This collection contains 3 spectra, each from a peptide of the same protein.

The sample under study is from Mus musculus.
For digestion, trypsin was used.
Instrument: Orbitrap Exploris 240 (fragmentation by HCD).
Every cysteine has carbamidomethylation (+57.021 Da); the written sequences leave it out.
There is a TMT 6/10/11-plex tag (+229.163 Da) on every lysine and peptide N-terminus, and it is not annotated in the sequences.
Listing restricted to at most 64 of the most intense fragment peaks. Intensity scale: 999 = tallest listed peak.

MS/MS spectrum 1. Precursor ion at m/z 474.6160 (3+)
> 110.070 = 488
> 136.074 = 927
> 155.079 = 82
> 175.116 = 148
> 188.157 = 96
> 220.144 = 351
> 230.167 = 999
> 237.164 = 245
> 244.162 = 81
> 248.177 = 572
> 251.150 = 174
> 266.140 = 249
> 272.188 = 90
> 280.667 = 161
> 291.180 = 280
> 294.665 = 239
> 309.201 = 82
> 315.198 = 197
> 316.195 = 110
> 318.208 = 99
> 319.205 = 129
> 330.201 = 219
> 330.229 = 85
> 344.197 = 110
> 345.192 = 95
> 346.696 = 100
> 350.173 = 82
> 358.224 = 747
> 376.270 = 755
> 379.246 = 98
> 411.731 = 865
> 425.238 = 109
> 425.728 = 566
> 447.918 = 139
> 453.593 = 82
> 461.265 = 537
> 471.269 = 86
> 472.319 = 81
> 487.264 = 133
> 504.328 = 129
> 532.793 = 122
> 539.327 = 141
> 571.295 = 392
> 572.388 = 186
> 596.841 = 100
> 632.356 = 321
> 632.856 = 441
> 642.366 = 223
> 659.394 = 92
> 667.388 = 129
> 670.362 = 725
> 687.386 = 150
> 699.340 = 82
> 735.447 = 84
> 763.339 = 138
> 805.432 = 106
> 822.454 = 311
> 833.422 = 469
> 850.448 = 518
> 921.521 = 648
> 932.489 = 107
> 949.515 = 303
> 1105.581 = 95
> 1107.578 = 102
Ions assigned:
* 376.270 = y1
* 237.164 = y2++
* 572.388 = y3
* 735.447 = y4
* 539.327 = y7++
* 345.192 = b1
* 251.150 = b2++
* 294.665 = b3++
* 687.386 = b4
* 344.197 = b4++
* 850.448 = b5
* 425.728 = b5++
* 949.515 = b6
* 571.295 = b3-NH3
* 670.362 = b4-NH3
* 833.422 = b5-NH3
* 932.489 = b6-NH3
* 659.394 = a4
* 822.454 = a5
* 921.521 = a6
* 136.074 = Imm-Y
* 230.167 = intact tag
Match: DRSVYVPK
Certainty: 0.99

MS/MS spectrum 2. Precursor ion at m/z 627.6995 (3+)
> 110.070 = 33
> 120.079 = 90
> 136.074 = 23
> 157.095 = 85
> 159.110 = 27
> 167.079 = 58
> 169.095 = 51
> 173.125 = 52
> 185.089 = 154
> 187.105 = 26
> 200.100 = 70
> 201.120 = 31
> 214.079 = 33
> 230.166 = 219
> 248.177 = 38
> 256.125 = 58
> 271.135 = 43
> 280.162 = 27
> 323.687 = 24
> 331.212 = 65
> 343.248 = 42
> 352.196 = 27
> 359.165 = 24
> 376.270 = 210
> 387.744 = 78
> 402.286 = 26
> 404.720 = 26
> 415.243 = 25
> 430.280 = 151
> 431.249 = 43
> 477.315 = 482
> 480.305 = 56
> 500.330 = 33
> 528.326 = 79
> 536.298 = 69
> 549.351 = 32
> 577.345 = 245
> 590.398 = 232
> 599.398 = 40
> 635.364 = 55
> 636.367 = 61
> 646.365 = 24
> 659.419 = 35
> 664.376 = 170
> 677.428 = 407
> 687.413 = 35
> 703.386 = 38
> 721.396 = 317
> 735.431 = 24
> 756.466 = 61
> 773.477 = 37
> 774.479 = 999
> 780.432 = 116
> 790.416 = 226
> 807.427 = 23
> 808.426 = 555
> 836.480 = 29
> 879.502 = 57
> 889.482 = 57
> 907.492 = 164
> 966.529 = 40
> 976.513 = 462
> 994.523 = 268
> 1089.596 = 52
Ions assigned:
* 376.270 = y1
* 477.315 = y2
* 590.398 = y3
* 677.428 = y4
* 774.479 = y5
* 387.744 = y5++
* 331.212 = b1
* 430.280 = b2
* 577.345 = b3
* 664.376 = b4
* 721.396 = b5
* 808.426 = b6
* 907.492 = b7
* 994.523 = b8
* 659.419 = y4-H2O
* 756.466 = y5-H2O
* 528.326 = y8-H2O++
* 646.365 = b4-H2O
* 703.386 = b5-H2O
* 790.416 = b6-H2O
* 889.482 = b7-H2O
* 976.513 = b8-H2O
* 1089.596 = b9-H2O
* 402.286 = a2
* 549.351 = a3
* 780.432 = a6
* 879.502 = a7
* 966.529 = a8
* 157.095 = int(PS-CO)
* 159.110 = int(SV-CO)
* 167.079 = int(PS-H2O)
* 169.095 = int(SV-H2O)
* 173.125 = int(SI-CO)
* 185.089 = int(PS)
* 187.105 = int(SV)
* 201.120 = int(SI)
* 120.079 = Imm-F
* 230.166 = intact tag
Match: TVFSGSVSIPSITK
Certainty: 0.99

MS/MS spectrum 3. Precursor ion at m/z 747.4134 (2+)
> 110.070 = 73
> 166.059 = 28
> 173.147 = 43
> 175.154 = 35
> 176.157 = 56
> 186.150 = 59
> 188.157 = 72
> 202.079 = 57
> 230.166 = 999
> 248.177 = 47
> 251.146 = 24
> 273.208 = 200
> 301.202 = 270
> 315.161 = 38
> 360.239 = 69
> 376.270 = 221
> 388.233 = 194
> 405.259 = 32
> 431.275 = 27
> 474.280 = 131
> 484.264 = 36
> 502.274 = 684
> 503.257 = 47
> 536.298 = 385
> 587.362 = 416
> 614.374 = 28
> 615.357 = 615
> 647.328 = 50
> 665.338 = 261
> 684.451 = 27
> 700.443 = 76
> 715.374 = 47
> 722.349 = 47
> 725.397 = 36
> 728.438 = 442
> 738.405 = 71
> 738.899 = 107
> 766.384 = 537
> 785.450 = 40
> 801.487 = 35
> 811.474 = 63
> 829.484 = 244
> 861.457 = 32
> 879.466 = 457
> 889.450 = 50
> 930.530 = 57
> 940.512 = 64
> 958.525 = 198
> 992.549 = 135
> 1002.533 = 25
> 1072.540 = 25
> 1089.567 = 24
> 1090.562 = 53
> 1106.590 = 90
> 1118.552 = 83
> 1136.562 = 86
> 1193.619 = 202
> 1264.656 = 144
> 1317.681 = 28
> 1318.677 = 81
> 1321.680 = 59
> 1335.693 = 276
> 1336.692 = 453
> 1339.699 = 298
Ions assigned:
* 376.270 = y1
* 536.298 = y2
* 665.338 = y3
* 766.384 = y4
* 879.466 = y5
* 992.549 = y6
* 1106.590 = y7
* 1193.619 = y8
* 301.202 = b1
* 388.233 = b2
* 502.274 = b3
* 615.357 = b4
* 728.438 = b5
* 829.484 = b6
* 958.525 = b7
* 1118.552 = b8
* 647.328 = y3-H2O
* 861.457 = y5-H2O
* 1089.567 = y7-NH3
* 484.264 = b3-H2O
* 811.474 = b6-H2O
* 940.512 = b7-H2O
* 273.208 = a1
* 360.239 = a2
* 474.280 = a3
* 587.362 = a4
* 700.443 = a5
* 801.487 = a6
* 930.530 = a7
* 1090.562 = a8
* 738.405 = prec-H2O++
* 738.899 = prec-NH3++
* 202.079 = int(SN)
* 315.161 = int(SNI)
* 230.166 = intact tag
Match: ASNILTECK
Certainty: 0.99

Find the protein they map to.
Serine/threonine-protein kinase MRCK alpha (Cdc42bpa, Q3UU96).